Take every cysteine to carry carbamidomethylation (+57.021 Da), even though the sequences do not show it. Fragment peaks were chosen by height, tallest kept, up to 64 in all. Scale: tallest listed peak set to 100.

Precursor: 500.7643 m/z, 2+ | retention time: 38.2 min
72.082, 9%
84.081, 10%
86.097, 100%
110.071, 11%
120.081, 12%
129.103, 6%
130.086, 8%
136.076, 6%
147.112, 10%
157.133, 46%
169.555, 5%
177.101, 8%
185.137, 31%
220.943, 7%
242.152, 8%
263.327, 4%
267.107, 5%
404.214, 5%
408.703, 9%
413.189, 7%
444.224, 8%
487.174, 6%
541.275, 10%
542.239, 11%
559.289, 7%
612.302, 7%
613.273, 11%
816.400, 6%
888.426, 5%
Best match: IAGFAHEAGK [99%]
Modified residues: none
Mass error: +0.3 ppm
Matched intensity: 69%
Protein: GTPase Der (der, Q04J64)
Location: 278-287
Residues the ladder does not order: E7-G9
Peak labels: 147.11 = y1; 404.21 = y4; 541.28 = y5; 612.30 = y6; 816.40 = y8; 408.70 = y8^2+; 444.22 = y9^2+; 242.15 = b3; 129.10 = y1-H2O; 130.09 = y1-NH3; 157.13 = a2; 267.11 = int. HE; 84.08 = K-NH3 immonium; 86.10 = L/I immonium; 110.07 = H immonium; 120.08 = F immonium

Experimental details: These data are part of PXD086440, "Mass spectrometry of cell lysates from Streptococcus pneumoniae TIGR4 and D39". Species listed for the study: Streptococcus pneumoniae TIGR4 and Streptococcus pneumoniae D39. Experimental condition: strain: D39; genotype: wild type; material: cell lysate; extract: size-exclusion fractions 4-5, >10 kDa, SDS-PAGE band. Enzymatic digestion was performed using trypsin. The measurements were made on Q Exactive HF.